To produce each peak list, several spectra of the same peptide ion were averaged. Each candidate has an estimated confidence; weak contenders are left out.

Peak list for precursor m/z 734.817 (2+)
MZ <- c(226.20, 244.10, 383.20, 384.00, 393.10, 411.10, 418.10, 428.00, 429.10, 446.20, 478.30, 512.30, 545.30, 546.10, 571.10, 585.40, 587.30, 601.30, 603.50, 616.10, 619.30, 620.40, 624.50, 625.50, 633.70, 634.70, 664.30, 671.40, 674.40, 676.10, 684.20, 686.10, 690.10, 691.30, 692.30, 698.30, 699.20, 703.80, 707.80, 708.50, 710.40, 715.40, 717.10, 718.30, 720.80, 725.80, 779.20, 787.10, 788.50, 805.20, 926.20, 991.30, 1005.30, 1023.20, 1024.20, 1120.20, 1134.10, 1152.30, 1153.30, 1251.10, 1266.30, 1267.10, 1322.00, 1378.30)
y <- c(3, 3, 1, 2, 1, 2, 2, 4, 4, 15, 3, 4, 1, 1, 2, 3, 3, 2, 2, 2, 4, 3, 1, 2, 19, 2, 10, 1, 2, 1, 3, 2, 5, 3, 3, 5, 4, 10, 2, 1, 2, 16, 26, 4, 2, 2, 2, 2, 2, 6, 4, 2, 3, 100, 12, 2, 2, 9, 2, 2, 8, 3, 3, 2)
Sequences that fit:
  TTNEPFDGEEMAK | confident
Chemical formula: C61H93N15O25S | Backbone bonds with an ion: 9 of 12 | Species: Schizosaccharomyces pombe | Order not shown by the fragments: G8-E9, M11-K13
Identified fragments:
y_4: 478.30
y_6: 664.30
y_7: 779.20
y_8: 926.20
y_9: 1023.20
y_9²⁺: 512.30
y_10: 1152.30
y_11: 1266.30
y_11²⁺: 633.70
y_12²⁺: 684.20
b_4: 446.20
b_6: 690.10
b_7: 805.20
b_9: 991.30
b_10: 1120.20
y_9-H2O: 1005.30
b_4-H2O: 428.00
b_7-H2O: 787.10
a_4: 418.10
y_9 iso1: 1024.20
y_10 iso1: 1153.30

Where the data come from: Organism: Schizosaccharomyces pombe. Which fragmentation method? CID. Low-resolution MS/MS; allow 0.5 m/z on fragment masses.